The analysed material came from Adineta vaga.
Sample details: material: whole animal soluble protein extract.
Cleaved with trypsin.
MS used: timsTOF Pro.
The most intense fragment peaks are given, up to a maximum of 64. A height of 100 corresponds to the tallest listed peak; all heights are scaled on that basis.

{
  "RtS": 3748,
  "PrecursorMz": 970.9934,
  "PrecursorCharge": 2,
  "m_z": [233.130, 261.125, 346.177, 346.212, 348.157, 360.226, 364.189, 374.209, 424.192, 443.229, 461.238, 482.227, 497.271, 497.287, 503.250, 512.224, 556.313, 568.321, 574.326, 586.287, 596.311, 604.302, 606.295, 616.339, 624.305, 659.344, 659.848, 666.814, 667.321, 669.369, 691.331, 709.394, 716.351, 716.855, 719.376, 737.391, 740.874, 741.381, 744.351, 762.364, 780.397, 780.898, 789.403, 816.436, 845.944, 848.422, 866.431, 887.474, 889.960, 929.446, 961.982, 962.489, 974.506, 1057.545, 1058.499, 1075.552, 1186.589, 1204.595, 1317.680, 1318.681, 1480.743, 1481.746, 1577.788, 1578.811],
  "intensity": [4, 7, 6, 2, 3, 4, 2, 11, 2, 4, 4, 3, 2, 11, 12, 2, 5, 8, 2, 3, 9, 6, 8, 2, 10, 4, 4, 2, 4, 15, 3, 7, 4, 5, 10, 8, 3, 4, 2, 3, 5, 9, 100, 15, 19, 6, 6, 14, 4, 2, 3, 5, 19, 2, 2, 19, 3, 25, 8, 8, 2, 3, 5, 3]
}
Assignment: YSLPYIETSAFTAHNVK, probability 0.99
Formula: C90H133N21O27 | Calculated mass: 1939.9680 Da | Mass error: +2.2 ppm | Explained intensity: 89% | Bonds covered: 13 of 16 | Residues whose order the peaks leave open: Y1-S2, N15-K17
Matched peaks: 233.13 (int PY-CO), 261.13 (int PY), 346.18 (b3-H2O), 360.23 (y3), 364.19 (b3), 374.21 (int LPY), 424.19 (int TAHN), 443.23 (b4-H2O), 461.24 (b4), 497.29 (y4), 503.25 (int PYIE), 568.32 (y5), 596.31 (a5), 604.30 (int PYIET), 606.30 (b5-H2O), 624.31 (b5), 659.34 (y12++), 659.85 (y12++ isotope), 669.37 (y6), 691.33 (int PYIETS), 709.39 (a6), 719.38 (b6-H2O), 737.39 (b6), 740.87 (y13++), 741.38 (y13++ isotope), 780.40 (y14-H2O++), 780.90 (y14-NH3++), 789.40 (y14++), 816.44 (y7), 845.94 (y15++), 848.42 (b7-H2O), 866.43 (b7), 887.47 (y8), 961.98 (parent-H2O++), 962.49 (parent-NH3++), 974.51 (y9), 1057.55 (y10-H2O), 1075.55 (y10), 1186.59 (y11-H2O), 1204.60 (y11), 1317.68 (y12), 1318.68 (y12 isotope), 1480.74 (y13), 1481.75 (y13 isotope), 1577.79 (y14)